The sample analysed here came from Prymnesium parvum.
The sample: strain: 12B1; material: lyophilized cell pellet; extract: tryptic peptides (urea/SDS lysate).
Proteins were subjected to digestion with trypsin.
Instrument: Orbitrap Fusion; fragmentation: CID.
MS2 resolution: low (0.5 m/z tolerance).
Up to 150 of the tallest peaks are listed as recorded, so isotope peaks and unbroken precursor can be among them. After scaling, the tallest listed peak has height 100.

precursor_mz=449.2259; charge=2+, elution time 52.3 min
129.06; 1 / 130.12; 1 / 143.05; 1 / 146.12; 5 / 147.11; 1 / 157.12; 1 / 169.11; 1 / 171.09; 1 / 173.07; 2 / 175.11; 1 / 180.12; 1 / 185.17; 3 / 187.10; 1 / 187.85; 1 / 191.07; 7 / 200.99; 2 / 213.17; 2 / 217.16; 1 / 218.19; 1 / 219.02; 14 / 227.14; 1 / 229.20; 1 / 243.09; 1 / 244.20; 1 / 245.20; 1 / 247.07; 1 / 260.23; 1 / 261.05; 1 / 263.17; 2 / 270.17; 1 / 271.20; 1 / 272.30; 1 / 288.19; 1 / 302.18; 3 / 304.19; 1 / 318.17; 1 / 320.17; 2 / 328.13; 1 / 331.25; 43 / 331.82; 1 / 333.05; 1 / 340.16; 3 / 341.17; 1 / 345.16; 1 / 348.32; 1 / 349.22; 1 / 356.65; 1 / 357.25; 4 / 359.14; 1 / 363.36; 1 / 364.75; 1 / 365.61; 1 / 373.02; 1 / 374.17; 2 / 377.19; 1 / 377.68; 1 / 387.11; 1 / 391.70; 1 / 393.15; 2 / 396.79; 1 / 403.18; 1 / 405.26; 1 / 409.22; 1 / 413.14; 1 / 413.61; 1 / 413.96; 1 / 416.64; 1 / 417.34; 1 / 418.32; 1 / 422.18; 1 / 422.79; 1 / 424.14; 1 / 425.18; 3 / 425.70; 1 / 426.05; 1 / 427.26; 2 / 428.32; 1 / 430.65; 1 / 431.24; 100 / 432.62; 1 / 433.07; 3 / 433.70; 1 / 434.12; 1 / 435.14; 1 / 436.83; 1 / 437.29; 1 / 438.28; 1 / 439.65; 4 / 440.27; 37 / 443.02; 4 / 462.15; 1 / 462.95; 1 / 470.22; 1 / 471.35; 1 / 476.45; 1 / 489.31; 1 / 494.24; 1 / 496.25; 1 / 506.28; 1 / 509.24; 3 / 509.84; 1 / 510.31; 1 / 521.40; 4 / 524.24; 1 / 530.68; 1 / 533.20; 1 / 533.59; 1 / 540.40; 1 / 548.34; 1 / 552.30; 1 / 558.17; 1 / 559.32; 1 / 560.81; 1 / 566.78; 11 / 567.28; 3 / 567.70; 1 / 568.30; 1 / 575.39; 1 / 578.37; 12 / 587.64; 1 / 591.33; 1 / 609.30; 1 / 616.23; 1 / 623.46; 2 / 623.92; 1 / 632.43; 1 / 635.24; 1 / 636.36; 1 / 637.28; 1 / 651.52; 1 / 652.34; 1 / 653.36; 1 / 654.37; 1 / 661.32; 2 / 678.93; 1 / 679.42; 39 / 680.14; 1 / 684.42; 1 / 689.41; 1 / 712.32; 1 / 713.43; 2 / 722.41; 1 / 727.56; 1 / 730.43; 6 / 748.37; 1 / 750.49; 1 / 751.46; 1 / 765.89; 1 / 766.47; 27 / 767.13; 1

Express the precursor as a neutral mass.
First m/z − 1.00728, then × 2: 896.437 Da.

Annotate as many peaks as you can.
mz,ion
331.25,y6-H2O²⁺
679.42,y6
440.27,parent-H2O²⁺
766.47,y7
219.02,b2
578.37,y5
191.07,a2
357.25,y3-NH3
521.40,y4
302.18,b3-H2O
340.16,y6²⁺
200.99,b2-H2O

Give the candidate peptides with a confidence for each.
MSTGFNIK
Assignment confidence: 99%

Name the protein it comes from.
Proteasome subunit beta (AB1Y20_012912, A0AB34IJ72), residues 55 to 62; the same sequence is also encoded elsewhere (other genes: 1).

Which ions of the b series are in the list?
b2.

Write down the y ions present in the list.
y4, y5, y6 and y7.